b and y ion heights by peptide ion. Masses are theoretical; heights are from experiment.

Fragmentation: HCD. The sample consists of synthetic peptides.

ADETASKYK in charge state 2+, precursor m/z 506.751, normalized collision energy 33
147.113 ... 769 <y1>
187.071 ... 1000 <b2>
310.176 ... 308 <y2>
316.114 ... 231 <b3>
349.198 ... 77 <y6^2>
413.719 ... 231 <y7^2>
417.162 ... 96 <b4>
438.271 ... 115 <y3>
471.232 ... 539 <y8^2>
525.303 ... 519 <y4>
596.340 ... 808 <y5>
697.388 ... 961 <y6>
703.326 ... 38 <b7>
826.430 ... 635 <y7>
866.389 ... 154 <b8>
941.457 ... 289 <y8>

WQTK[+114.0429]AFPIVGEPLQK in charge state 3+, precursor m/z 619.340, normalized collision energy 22
147.113 ... 60 <y1>
315.145 ... 80 <b2>
385.724 ... 120 <y7^2>
438.722 ... 200 <b6^2>
485.308 ... 140 <y4>
487.248 ... 380 <b7^2>
490.792 ... 960 <y9^2>
543.790 ... 290 <b8^2>
564.327 ... 90 <y10^2>
593.324 ... 210 <b9^2>
614.351 ... 90 <y5>
621.835 ... 30 <b10^2>
658.331 ... 30 <b4>
671.372 ... 1000 <y6>
686.356 ... 60 <b11^2>
729.368 ... 120 <b5>
770.441 ... 970 <y7>
771.438 ... 470 <y13^2>
855.454 ... 40 <b14^2>
876.436 ... 640 <b6>
883.525 ... 230 <y8>
980.578 ... 380 <y9>
1086.573 ... 140 <b8>

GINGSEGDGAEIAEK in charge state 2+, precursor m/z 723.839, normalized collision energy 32
147.113 ... 280 <y1>
171.113 ... 380 <b2>
276.155 ... 190 <y2>
285.156 ... 200 <b3>
342.177 ... 100 <b4>
347.193 ... 640 <y3>
460.277 ... 300 <y4>
558.252 ... 50 <b6>
589.319 ... 170 <y5>
615.273 ... 40 <b7>
638.786 ... 50 <y13^2>
717.378 ... 500 <y7>
832.405 ... 260 <y8>
889.426 ... 1000 <y9>
1018.469 ... 520 <y10>
1105.501 ... 410 <y11>
1162.522 ... 550 <y12>
1276.565 ... 230 <y13>

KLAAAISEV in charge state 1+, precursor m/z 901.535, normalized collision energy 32
242.186 ... 60 <b2>
247.129 ... 20 <y2>
313.223 ... 210 <b3>
334.161 ... 80 <y3>
384.261 ... 360 <b4>
447.245 ... 40 <y4>
455.298 ... 930 <b5>
518.282 ... 20 <y5>
568.382 ... 1000 <b6>
589.319 ... 30 <y6>
655.414 ... 250 <b7>
660.356 ... 20 <y7>
784.456 ... 310 <b8>

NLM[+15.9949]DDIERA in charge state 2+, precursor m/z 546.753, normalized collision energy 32
228.134 ... 240 <b2>
246.156 ... 130 <y2>
375.199 ... 170 <y3>
433.190 ... 100 <y7^2>
488.283 ... 310 <y4>
489.732 ... 140 <y8^2>
603.310 ... 390 <y5>
605.224 ... 20 <b5>
718.337 ... 1000 <y6>
847.350 ... 50 <b7>
865.372 ... 980 <y7>
978.456 ... 30 <y8>

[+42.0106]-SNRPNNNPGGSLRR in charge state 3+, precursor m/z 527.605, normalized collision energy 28
166.114 ... 10 <y2^2>
175.119 ... 400 <y1>
222.656 ... 20 <y3^2>
266.172 ... 30 <y4^2>
294.682 ... 40 <y5^2>
331.220 ... 20 <y2>
371.720 ... 850 <y7^2>
400.194 ... 320 <b3>
420.191 ... 130 <b7^2>
428.741 ... 110 <y8^2>
444.304 ... 30 <y3>
485.762 ... 60 <y9^2>
497.247 ... 20 <b4>
531.336 ... 50 <y4>
542.784 ... 70 <y10^2>
588.358 ... 150 <y5>
591.310 ... 1000 <y11^2>
611.290 ... 140 <b5>
645.379 ... 160 <y6>
703.848 ... 350 <b13^2>
725.333 ... 270 <b6>
839.375 ... 520 <b7>

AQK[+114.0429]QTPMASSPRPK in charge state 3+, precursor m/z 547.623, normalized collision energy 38
147.113 ... 60 <y1>
200.103 ... 190 <b2>
244.166 ... 70 <y2>
249.163 ... 30 <y4^2>
292.679 ... 30 <y5^2>
371.714 ... 20 <y7^2>
384.704 ... 50 <b6^2>
442.241 ... 130 <b3>
485.761 ... 100 <y9^2>
497.319 ... 450 <y4>
536.284 ... 30 <y10^2>
570.299 ... 60 <b4>
584.352 ... 280 <y5>
671.383 ... 860 <y6>
742.421 ... 1000 <y7>
873.461 ... 390 <y8>
970.514 ... 450 <y9>
1071.562 ... 70 <y10>

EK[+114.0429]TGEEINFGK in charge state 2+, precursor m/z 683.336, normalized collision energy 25
147.113 ... 60 <y1>
204.134 ... 260 <y2>
351.203 ... 150 <y3>
372.188 ... 250 <b2>
465.246 ... 300 <y4>
473.235 ... 130 <b3>
578.330 ... 120 <y5>
618.815 ... 110 <y10^2>
707.372 ... 200 <y6>
836.415 ... 60 <y7>
893.436 ... 510 <y8>
901.426 ... 30 <b7>
994.484 ... 1000 <y9>
1015.469 ... 40 <b8>
1162.537 ... 30 <b9>

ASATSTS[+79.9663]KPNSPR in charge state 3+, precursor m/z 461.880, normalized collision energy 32
159.076 ... 340 <b2>
272.172 ... 70 <y2>
285.653 ... 70 <y5^2>
349.701 ... 60 <y6^2>
473.247 ... 70 <y4>
527.240 ... 140 <y9^2>
570.299 ... 1000 <y5>
577.764 ... 160 <y10^2>
613.282 ... 130 <y11^2>
656.798 ... 50 <y12^2>
698.394 ... 70 <y6>

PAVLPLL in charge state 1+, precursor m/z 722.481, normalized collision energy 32
169.097 ... 270 <b2>
245.186 ... 60 <y2>
268.166 ... 1000 <b3>
342.239 ... 450 <y3>
381.250 ... 280 <b4>
455.323 ... 110 <y4>
478.302 ... 90 <b5>
591.386 ... 40 <b6>

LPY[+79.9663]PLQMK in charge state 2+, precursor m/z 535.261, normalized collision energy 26
147.113 ... 270 <y1>
211.144 ... 30 <b2>
278.153 ... 40 <y2>
454.174 ... 50 <b3>
478.719 ... 1000 <y7^2>
616.349 ... 80 <y5>
664.311 ... 20 <b5>
859.378 ... 80 <y6>
923.410 ... 40 <b7>
956.431 ... 80 <y7>